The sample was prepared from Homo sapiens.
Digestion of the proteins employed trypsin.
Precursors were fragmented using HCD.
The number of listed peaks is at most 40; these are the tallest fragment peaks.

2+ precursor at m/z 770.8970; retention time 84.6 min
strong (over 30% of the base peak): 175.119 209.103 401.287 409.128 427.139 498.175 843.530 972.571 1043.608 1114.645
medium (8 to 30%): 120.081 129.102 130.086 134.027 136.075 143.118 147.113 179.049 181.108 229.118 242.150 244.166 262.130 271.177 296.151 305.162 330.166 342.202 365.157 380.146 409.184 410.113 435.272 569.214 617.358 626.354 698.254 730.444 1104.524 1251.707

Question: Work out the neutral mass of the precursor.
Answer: Subtract 1.00728 from the m/z and multiply the result by 2: 1539.779 Da.

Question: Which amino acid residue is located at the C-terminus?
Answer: Arginine, R.

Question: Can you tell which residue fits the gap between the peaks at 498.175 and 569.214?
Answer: With a residue mass of 71.037, alanine (A) matches the gap of 71.039.

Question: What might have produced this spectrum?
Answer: {"C[+57.0215]Q[+0.9840]HAAEIITDLLR": 0.99}

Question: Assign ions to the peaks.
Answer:
y9: 1043.608
y10: 1114.645
b3: 427.139
y1: 175.119
y8: 972.571
y3: 401.287
y7: 843.530
int(HA): 209.103
b4: 498.175
b3-H2O: 409.128
y6: 730.444
y11: 1251.707
y11++: 626.354
y5: 617.358
int(HA-CO): 181.108
b6: 698.254
b3-NH3: 410.113
int(Q[+0.9840]HAA): 409.184
b5: 569.214
y2-NH3: 271.177
int(DL): 229.118
int(DLL): 342.202
int(ITD): 330.166

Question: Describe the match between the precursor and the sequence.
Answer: m/z calculated: 770.8930. Resulting error: +5.1 ppm.

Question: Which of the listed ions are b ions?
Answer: b3, b4, b5 and b6.

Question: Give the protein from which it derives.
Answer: Far upstream element-binding protein 1 (FUBP1, Q96AE4), residues 332 to 344.